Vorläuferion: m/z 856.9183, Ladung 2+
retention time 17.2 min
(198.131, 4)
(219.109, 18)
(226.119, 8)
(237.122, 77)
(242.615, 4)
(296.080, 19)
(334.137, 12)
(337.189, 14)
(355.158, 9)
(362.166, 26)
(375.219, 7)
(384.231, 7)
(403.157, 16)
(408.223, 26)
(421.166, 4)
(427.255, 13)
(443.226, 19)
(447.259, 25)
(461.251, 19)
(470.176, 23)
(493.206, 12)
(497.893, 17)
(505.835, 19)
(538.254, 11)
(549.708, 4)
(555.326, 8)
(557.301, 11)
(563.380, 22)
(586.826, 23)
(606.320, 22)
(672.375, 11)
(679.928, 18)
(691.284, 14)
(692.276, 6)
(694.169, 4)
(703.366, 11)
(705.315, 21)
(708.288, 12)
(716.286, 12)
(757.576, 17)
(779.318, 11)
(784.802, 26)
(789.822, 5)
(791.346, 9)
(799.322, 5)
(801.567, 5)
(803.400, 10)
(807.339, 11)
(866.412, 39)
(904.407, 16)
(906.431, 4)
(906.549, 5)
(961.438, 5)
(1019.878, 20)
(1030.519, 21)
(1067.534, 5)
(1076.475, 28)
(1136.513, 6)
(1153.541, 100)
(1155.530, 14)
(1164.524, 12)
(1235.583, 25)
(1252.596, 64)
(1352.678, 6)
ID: TYPVVSAEYQEAVEK, 90%
PTMs: none
Chemical formula: C77H117N17O27
Explained intensity: 37%
Bonds covered: 6 of 14
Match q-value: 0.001
Observed mass: 1711.822 Da
Matched peaks: 237.122 a(2) | 362.166 b(3) | 375.219 y(3) | 403.157 EYQ-H2O internal | 421.166 EYQ internal | 443.226 b(4)-H2O | 557.301 y(5)-H2O | 703.366 y(6) | 866.412 y(7) | 1136.513 y(10)-NH3 | 1153.541 y(10) | 1235.583 y(11)-NH3 | 1252.596 y(11)

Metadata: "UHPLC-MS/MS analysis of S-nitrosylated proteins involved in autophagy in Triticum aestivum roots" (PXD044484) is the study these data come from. Organism: Triticum aestivum. The sample: strain: Kazanskaya Yubileinaya; material: root tips; extract: water-soluble proteins, in-gel trypsin digest of excised gel band. The sample was digested using trypsin. For these measurements the instrument was timsTOF Pro 2.